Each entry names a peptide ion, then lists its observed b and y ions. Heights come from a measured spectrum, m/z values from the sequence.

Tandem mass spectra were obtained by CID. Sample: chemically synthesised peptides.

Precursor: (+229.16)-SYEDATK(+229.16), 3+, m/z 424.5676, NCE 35
239.165; 40 = y2++
274.684; 40 = y3++
317.202; 20 = b1+
332.197; 40 = y4++
376.276; 729 = y1+
396.719; 130 = y5++
477.323; 869 = y2+
478.250; 170 = y6++
480.266; 270 = b2+
548.361; 999 = y3+
609.308; 200 = b3+
663.387; 40 = y4+
724.335; 80 = b4+
795.372; 10 = b5+

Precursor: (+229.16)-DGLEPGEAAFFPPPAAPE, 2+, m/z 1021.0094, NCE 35
345.197; 10 = b1+
484.240; 10 = y5+
515.303; 10 = b3+
581.293; 60 = y6+
644.345; 40 = b4+
678.346; 749 = y7+
798.419; 20 = b6+
825.414; 170 = y8+
927.462; 20 = b7+
972.483; 20 = y9+
998.499; 50 = b8+
1043.520; 20 = y10+
1069.536; 40 = b9+
1114.557; 10 = y11+
1216.605; 180 = b10+
1363.673; 999 = b11+
1397.674; 40 = y14+
1460.726; 20 = b12+
1725.869; 20 = b15+
1796.906; 110 = b16+

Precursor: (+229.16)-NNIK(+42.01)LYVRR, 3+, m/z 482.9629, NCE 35
175.119; 280 = y1+
215.648; 20 = y3++
297.180; 70 = y4++
331.220; 30 = y2+
344.213; 60 = b1+
353.722; 70 = y5++
371.226; 160 = b4++
427.768; 30 = b5++
430.288; 120 = y3+
438.774; 120 = y6++
458.256; 380 = b2+
495.316; 60 = y7++
509.300; 30 = b6++
552.338; 100 = y8++
558.834; 30 = b7++
571.340; 340 = b3+
593.352; 120 = y4+
636.885; 999 = b8++
706.436; 110 = y5+
741.446; 280 = b4+
854.530; 130 = b5+
876.541; 20 = y6+
1017.593; 40 = b6+
1116.661; 50 = b7+

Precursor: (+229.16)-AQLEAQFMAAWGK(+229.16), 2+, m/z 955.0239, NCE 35
301.207; 180 = b1+
376.276; 230 = y1+
429.266; 480 = b2+
433.297; 649 = y2+
542.350; 360 = b3+
619.377; 829 = y3+
671.393; 999 = b4+
690.414; 709 = y4+
742.430; 500 = b5+
761.451; 729 = y5+
870.488; 879 = b6+
892.491; 649 = y6+
1017.557; 609 = b7+
1039.560; 659 = y7+
1148.597; 589 = b8+
1167.618; 480 = y8+
1219.634; 659 = b9+
1238.655; 789 = y9+
1290.671; 769 = b10+
1367.698; 420 = y10+
1476.751; 200 = b11+
1480.782; 260 = y11+
1533.772; 120 = b12+
1608.841; 160 = y12+

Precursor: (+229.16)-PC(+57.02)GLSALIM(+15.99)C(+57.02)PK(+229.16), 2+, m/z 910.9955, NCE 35
376.276; 209 = y1+
473.328; 969 = y2+
487.254; 119 = b2+
544.275; 164 = b3+
633.359; 388 = y3+
657.359; 418 = b4+
744.391; 388 = b5+
780.395; 358 = y4+
815.428; 537 = b6+
893.479; 194 = y5+
928.512; 790 = b7+
1006.563; 194 = y6+
1041.596; 999 = b8+
1077.600; 134 = y7+
1164.632; 253 = y8+
1188.632; 209 = b9+
1277.716; 45 = y9+
1334.737; 75 = y10+
1348.662; 253 = b10+
1445.715; 30 = b11+
1494.768; 15 = y11+

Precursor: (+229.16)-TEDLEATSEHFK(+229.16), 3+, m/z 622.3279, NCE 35
331.218; 400 = b1+
376.276; 460 = y1+
395.226; 80 = y4++
438.742; 120 = y5++
460.260; 30 = b2+
489.266; 150 = y6++
523.344; 999 = y2+
524.785; 410 = y7++
575.287; 230 = b3+
589.306; 30 = y8++
645.848; 150 = y9++
660.403; 440 = y3+
671.820; 290 = b10++
688.371; 130 = b4+
703.362; 90 = y10++
745.354; 140 = b11++
767.883; 120 = y11++
789.446; 150 = y4+
817.414; 370 = b5+
876.478; 170 = y5+
888.451; 240 = b6+
977.525; 30 = y6+
989.499; 80 = b7+
1048.562; 30 = y7+
1076.531; 40 = b8+
1205.573; 230 = b9+

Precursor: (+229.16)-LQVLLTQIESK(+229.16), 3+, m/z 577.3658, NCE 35
188.642; 20 = y1++
343.254; 50 = b1+
353.221; 110 = y4++
376.276; 739 = y1+
417.250; 40 = y5++
463.308; 609 = y2+
467.774; 110 = y6++
471.313; 50 = b2+
524.316; 80 = y7++
570.381; 300 = b3+
592.350; 999 = y3+
683.465; 170 = b4+
694.422; 20 = y10++
705.434; 270 = y4+
796.549; 410 = b5+
833.493; 30 = y5+
897.597; 90 = b6+
934.541; 20 = y6+
1025.656; 210 = b7+
1138.740; 10 = b8+

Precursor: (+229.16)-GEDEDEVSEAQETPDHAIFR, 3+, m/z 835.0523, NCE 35
322.187; 230 = y2+
416.234; 154 = b2+
428.227; 77 = y7++
435.271; 179 = y3+
478.751; 359 = y8++
506.309; 179 = y4+
531.261; 256 = b3+
543.272; 51 = y9++
607.302; 102 = y10++
642.820; 205 = y11++
643.367; 819 = y5+
660.304; 230 = b4+
707.341; 128 = y12++
750.857; 282 = y13++
758.394; 230 = y6+
775.331; 563 = b5+
800.392; 179 = y14++
855.447; 999 = y7+
864.913; 128 = y15++
904.373; 717 = b6+
922.427; 77 = y16++
956.495; 589 = y8+
986.948; 205 = y17++
999.424; 128 = b16++
1003.442; 717 = b7+
1034.943; 179 = b17++
1044.461; 26 = y18++
1085.537; 487 = y9+
1090.474; 256 = b8+
1091.485; 435 = b18++
1108.983; 26 = y19++
1165.019; 563 = b19++
1213.596; 230 = y10+
1219.516; 333 = b9+
1284.633; 77 = y11+
1290.553; 282 = b10+
1413.676; 51 = y12+
1418.612; 102 = b11+
1500.708; 77 = y13+
1547.655; 51 = b12+
1648.702; 102 = b13+

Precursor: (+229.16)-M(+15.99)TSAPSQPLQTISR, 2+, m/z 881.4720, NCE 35
262.151; 20 = y2+
375.235; 10 = y3+
377.206; 80 = b1+
476.283; 70 = y4+
478.253; 50 = b2+
565.285; 160 = b3+
604.341; 60 = y5+
636.322; 400 = b4+
717.425; 20 = y6+
814.478; 400 = y7+
820.407; 50 = b6+
942.537; 60 = y8+
948.466; 280 = b7+
1029.569; 30 = y9+
1126.621; 999 = y10+
1158.603; 70 = b9+
1197.659; 200 = y11+
1284.691; 260 = y12+
1286.661; 70 = b10+
1385.738; 290 = y13+
1387.709; 40 = b11+
1500.793; 30 = b12+
1587.825; 50 = b13+

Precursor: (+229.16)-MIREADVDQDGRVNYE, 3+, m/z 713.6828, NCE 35
311.124; 20 = y2+
315.702; 40 = b3++
361.211; 20 = b1+
380.223; 30 = b4++
415.741; 30 = b5++
425.167; 20 = y3+
473.255; 659 = b6++
474.295; 120 = b2+
522.789; 40 = b7++
548.239; 10 = y9++
580.303; 999 = b8++
630.396; 20 = b3+
644.332; 90 = b9++
655.286; 170 = y11++
680.336; 40 = y5+
690.805; 20 = y12++
701.845; 509 = b10++
730.356; 20 = b11++
737.358; 400 = y6+
759.438; 10 = b4+
808.407; 20 = b12++
833.377; 20 = y14++
852.385; 40 = y7+
857.941; 10 = b13++
889.919; 20 = y15++
914.962; 40 = b14++
945.503; 30 = b6+
980.443; 240 = y8+
996.494; 10 = b15++
1044.571; 10 = b7+
1095.470; 40 = y9+
1159.598; 20 = b8+
1194.539; 150 = y10+

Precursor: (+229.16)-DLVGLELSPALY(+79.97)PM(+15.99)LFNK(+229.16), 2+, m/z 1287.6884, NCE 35
376.276; 40 = y1+
458.281; 100 = b2+
490.319; 50 = y2+
557.350; 210 = b3+
614.371; 150 = b4+
637.387; 70 = y3+
727.455; 250 = b5+
750.471; 40 = y4+
856.498; 539 = b6+
897.507; 10 = y5+
969.582; 659 = b7+
994.559; 390 = y6+
1009.517; 10 = y15++
1056.614; 999 = b8+
1059.051; 20 = y16++
1115.593; 20 = y17++
1153.667; 90 = b9+
1224.704; 210 = b10+
1237.589; 260 = y7+
1337.788; 180 = b11+
1350.673; 110 = y8+
1421.710; 260 = y9+
1518.763; 599 = y10+
1580.817; 250 = b12+
1605.795; 180 = y11+
1718.879; 140 = y12+
1847.922; 30 = y13+
1937.990; 30 = b15+
1961.006; 10 = y14+

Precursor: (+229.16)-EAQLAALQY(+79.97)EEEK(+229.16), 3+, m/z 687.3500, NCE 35
317.684; 10 = y3++
359.213; 40 = b1+
376.276; 699 = y1+
430.250; 60 = b2+
503.720; 90 = y5++
505.318; 360 = y2+
558.308; 250 = b3+
567.750; 310 = y6++
624.292; 440 = y7++
634.361; 430 = y3+
659.810; 859 = y8++
671.393; 250 = b4+
695.329; 30 = y9++
742.430; 270 = b5+
751.871; 30 = y10++
763.404; 270 = y4+
813.467; 999 = b6+
815.900; 120 = y11++
851.419; 50 = y12++
926.551; 420 = b7+
1006.433; 330 = y5+
1054.609; 180 = b8+
1134.492; 60 = y6+
1247.576; 10 = y7+
1297.639; 30 = b9+
1426.682; 10 = b10+

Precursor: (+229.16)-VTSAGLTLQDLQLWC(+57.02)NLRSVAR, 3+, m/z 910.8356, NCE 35
329.239; 70 = b1+
351.224; 10 = y6++
430.286; 90 = b2+
432.257; 50 = y4+
488.261; 20 = y8++
517.318; 60 = b3+
581.301; 30 = y9++
588.358; 80 = y5+
637.843; 40 = y10++
645.377; 140 = b5+
701.442; 60 = y6+
758.461; 999 = b6+
815.485; 100 = y7+
859.509; 200 = b7+
879.957; 120 = y14++
936.499; 60 = y15++
972.593; 100 = b8+
975.515; 30 = y8+
987.023; 60 = y16++
1043.565; 60 = y17++
1072.076; 150 = y18++
1100.651; 100 = b9+
1107.594; 130 = y19++
1150.125; 90 = b18++
1151.110; 250 = y20++
1161.595; 110 = y9+
1193.641; 90 = b19++
1201.634; 460 = y21++
1215.678; 390 = b10+
1243.175; 100 = b20++
1274.679; 20 = y10+
1278.694; 400 = b21++
1328.762; 40 = b11+
1402.737; 10 = y11+
1456.821; 40 = b12+
1515.821; 60 = y12+
1569.905; 30 = b13+
1755.984; 10 = b14+

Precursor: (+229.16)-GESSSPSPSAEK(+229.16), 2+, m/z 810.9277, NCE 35
287.192; 40 = b1+
376.276; 320 = y1+
416.234; 210 = b2+
472.766; 20 = y7++
503.266; 140 = b3+
505.318; 150 = y2+
576.355; 130 = y3+
590.298; 270 = b4+
663.387; 70 = y4+
667.836; 10 = y11++
677.330; 629 = b5+
760.440; 569 = y5+
774.383; 70 = b6+
847.472; 110 = y6+
861.415; 300 = b7+
944.525; 999 = y7+
958.468; 10 = b8+
1031.557; 200 = y8+
1045.500; 80 = b9+
1116.537; 90 = b10+
1118.589; 140 = y9+
1205.621; 300 = y10+
1245.580; 360 = b11+
1334.664; 30 = y11+